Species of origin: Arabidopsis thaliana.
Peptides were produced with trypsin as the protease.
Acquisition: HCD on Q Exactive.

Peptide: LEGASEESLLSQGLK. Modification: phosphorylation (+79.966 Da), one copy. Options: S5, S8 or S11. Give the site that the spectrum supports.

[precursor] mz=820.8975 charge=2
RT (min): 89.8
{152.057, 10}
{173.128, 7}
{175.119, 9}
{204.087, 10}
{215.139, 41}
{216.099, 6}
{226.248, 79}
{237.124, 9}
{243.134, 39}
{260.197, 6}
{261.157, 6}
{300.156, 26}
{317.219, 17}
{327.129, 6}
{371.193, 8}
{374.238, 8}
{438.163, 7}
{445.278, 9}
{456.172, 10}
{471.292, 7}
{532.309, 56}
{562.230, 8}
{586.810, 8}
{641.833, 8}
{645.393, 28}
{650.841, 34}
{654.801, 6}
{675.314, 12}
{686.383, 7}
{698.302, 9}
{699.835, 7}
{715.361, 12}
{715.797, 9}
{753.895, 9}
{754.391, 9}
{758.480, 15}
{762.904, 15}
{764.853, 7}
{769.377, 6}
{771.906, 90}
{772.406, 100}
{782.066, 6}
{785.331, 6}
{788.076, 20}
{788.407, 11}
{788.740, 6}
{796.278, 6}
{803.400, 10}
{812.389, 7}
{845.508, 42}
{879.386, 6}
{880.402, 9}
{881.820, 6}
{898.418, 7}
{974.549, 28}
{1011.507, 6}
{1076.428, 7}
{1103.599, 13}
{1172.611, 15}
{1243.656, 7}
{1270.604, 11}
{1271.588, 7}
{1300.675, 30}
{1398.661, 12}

Evidence: y8 at 845.508, y9 at 974.549 and y10 at 1103.599. Fits S5. Does not fit S8. For y5 at 532.309, y6 at 645.393 and y8 at 845.508, S5 gives a match and placement on S11 gives none. Position of the modification: S5. Written out: LEGAS(ph)EESLLSQGLK.

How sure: almost certain, 99%
Annotation: 260.197 y2, 317.219 y3, 445.278 y4, 532.309 y5, 645.393 y6, 758.480 y7, 845.508 y8, 974.549 y9, 1103.599 y10, 1270.604 y11, 1398.661 y13, 699.835 y13^2, 243.134 b2, 300.156 b3, 371.193 b4, 796.278 b7, 1172.611 y11-H3PO4, 586.810 y11-H3PO4^2, 1243.656 y12-H3PO4, 1300.675 y13-H3PO4, 650.841 y13-H3PO4^2, 715.361 y14-H3PO4^2, 698.302 b7-H3PO4, 785.331 b8-H3PO4, 898.418 b9-H3PO4, 1011.507 b10-H3PO4, 215.139 a2, 771.906 precursor-H3PO4^2, 812.389 precursor-NH3^2, 216.099 internal SQ, 772.406 precursor-H3PO4^2 13C